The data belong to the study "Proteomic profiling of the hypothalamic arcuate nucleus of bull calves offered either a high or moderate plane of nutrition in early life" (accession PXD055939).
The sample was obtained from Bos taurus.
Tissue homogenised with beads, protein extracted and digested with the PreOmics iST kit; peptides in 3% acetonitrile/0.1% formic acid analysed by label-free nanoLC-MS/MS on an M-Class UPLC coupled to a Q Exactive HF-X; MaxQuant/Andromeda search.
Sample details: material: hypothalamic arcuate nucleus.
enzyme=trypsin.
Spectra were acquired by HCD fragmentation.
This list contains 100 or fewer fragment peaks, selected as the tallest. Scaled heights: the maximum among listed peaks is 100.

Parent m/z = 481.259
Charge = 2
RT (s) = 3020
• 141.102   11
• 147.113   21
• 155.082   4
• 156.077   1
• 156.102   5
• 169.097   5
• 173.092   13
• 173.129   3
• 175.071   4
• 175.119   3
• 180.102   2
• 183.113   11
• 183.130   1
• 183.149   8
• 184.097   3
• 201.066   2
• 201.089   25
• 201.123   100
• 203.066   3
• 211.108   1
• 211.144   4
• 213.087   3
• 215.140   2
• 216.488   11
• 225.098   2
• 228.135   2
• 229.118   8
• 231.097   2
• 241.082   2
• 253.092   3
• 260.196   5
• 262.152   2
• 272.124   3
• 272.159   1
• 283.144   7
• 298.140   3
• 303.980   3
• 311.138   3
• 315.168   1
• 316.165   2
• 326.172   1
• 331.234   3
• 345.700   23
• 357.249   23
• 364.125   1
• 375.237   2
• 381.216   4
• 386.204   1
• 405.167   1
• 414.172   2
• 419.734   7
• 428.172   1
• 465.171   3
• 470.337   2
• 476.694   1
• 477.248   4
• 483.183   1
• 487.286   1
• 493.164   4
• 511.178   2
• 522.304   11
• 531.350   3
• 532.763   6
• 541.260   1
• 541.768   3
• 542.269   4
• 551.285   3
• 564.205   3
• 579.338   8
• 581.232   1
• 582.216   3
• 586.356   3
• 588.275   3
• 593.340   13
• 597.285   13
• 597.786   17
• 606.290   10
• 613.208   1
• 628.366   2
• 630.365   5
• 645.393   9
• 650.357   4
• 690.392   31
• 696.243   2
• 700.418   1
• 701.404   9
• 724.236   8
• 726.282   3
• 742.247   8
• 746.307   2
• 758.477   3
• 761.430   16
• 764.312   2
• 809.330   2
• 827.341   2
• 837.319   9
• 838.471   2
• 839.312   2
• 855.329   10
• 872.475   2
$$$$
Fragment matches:
173.092	a2
175.119	y1
201.089	b2
262.152	y2
272.124	b3
298.140	int. EAP
316.165	int. PAF
345.700	y6++
375.237	y3
381.216	y7++
522.304	y4
593.340	y5
690.392	y6
761.430	y7
Interpretation: AEAPAFLSR (confidence 99%)
Elemental formula: C43H68N12O13 | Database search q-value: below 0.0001 | Protein: Receptor-type tyrosine-protein phosphatase-like N (PTPRN, P56722) | Precursor neutral mass: 960.503 Da | Residues the ladder does not order: A1-E2
Looks chimeric with: DLEEDHAC[Carbamidomethyl]IPIK [z=3] - y1 147.113, b2 229.118, y2 260.196, y3 357.249, y4 470.337, y5 630.365, y6 701.404